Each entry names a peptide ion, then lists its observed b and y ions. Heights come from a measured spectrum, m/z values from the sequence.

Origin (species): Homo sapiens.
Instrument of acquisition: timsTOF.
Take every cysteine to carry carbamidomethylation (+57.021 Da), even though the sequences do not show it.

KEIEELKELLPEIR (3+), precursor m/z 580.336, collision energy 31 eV
-----
257.653 / 9 = y4(2+);
258.145 / 17 = b2;
288.203 / 25 = y2;
371.229 / 24 = b3;
417.246 / 14 = y3;
499.306 / 23 = y8(2+);
500.271 / 33 = b4;
514.298 / 100 = y4;
555.848 / 25 = y9(2+);
556.814 / 60 = b9(2+);
620.369 / 22 = y10(2+);
627.382 / 14 = y5;
629.314 / 26 = b5;
740.466 / 43 = y6;
741.432 / 27 = y12(2+);
742.398 / 14 = b6;
805.954 / 21 = y13(2+);
869.509 / 11 = y7;
870.493 / 12 = b7;
997.604 / 12 = y8;
999.536 / 18 = b8;
1112.620 / 6 = b9
-----

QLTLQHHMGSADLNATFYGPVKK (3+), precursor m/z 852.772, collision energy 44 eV
-----
275.208 / 49 = y2;
471.329 / 45 = y4;
528.350 / 56 = y5;
584.340 / 49 = b5;
660.312 / 41 = b12(2+);
691.414 / 100 = y6;
773.875 / 75 = b14(2+);
809.394 / 97 = b15(2+);
838.482 / 40 = y7;
939.530 / 58 = y8;
986.989 / 76 = y18(2+);
989.499 / 31 = b8;
1010.567 / 36 = y9;
1043.494 / 64 = b19(2+);
1046.520 / 26 = b9;
1124.610 / 36 = y10;
1158.084 / 51 = y21(2+);
1567.812 / 24 = y15
-----

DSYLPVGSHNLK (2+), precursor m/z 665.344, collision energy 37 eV
-----
366.130 / 31 = b3;
374.240 / 16 = y3;
479.214 / 18 = b4;
511.299 / 51 = y4;
598.331 / 28 = y5;
655.352 / 18 = y6;
754.421 / 36 = y7;
851.473 / 100 = y8;
964.557 / 19 = y9
-----

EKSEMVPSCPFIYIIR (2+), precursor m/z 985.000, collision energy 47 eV
-----
401.287 / 50 = y3;
474.219 / 36 = b4;
564.350 / 61 = y4;
605.260 / 45 = b5;
677.434 / 87 = y5;
704.328 / 44 = b6;
801.381 / 10 = b7;
824.503 / 25 = y6;
921.556 / 41 = y7;
1265.671 / 44 = y10;
1364.740 / 100 = y11
-----

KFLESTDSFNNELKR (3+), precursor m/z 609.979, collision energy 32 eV
-----
387.217 / 68 = y6(2+);
416.298 / 68 = y3;
460.751 / 54 = y7(2+);
504.267 / 80 = y8(2+);
518.297 / 63 = b4;
545.341 / 37 = y4;
561.781 / 61 = y9(2+);
605.329 / 69 = b5;
612.304 / 64 = y10(2+);
655.820 / 100 = y11(2+);
659.383 / 43 = y5;
706.377 / 38 = b6;
720.342 / 93 = y12(2+);
773.426 / 46 = y6;
776.884 / 74 = y13(2+);
821.404 / 45 = b7;
850.418 / 8 = y14(2+);
908.436 / 53 = b8;
920.495 / 59 = y7;
1007.527 / 22 = y8;
1122.554 / 8 = y9;
1169.547 / 62 = b10;
1223.601 / 31 = y10;
1310.634 / 38 = y11
-----

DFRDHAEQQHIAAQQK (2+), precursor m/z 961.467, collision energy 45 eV
-----
474.267 / 100 = y4;
534.231 / 52 = b4;
545.304 / 46 = y5;
658.388 / 9 = y6;
671.290 / 45 = b5;
1264.545 / 33 = b10
-----

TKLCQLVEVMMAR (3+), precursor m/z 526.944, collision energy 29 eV
-----
377.197 / 36 = y3;
508.237 / 38 = y4;
607.305 / 48 = y5;
736.348 / 52 = y6;
744.407 / 25 = b6;
835.416 / 13 = y7;
843.476 / 36 = b7;
972.518 / 100 = b8
-----

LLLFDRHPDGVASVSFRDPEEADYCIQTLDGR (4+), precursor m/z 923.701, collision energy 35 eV
-----
347.167 / 42 = y3;
561.299 / 11 = y5;
582.812 / 66 = b10(2+);
689.358 / 53 = y6;
802.442 / 58 = y7;
895.515 / 100 = b7;
962.472 / 68 = y8;
1107.595 / 33 = b9;
1125.536 / 22 = y9;
1215.056 / 9 = y21(2+);
1502.219 / 46 = b26(2+)
-----

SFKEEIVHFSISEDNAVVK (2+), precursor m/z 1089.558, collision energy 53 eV
-----
734.372 / 84 = b6;
774.399 / 79 = y7;
833.440 / 74 = b7;
861.431 / 55 = y8;
970.499 / 100 = b8;
1061.547 / 89 = y10;
1208.616 / 81 = y11
-----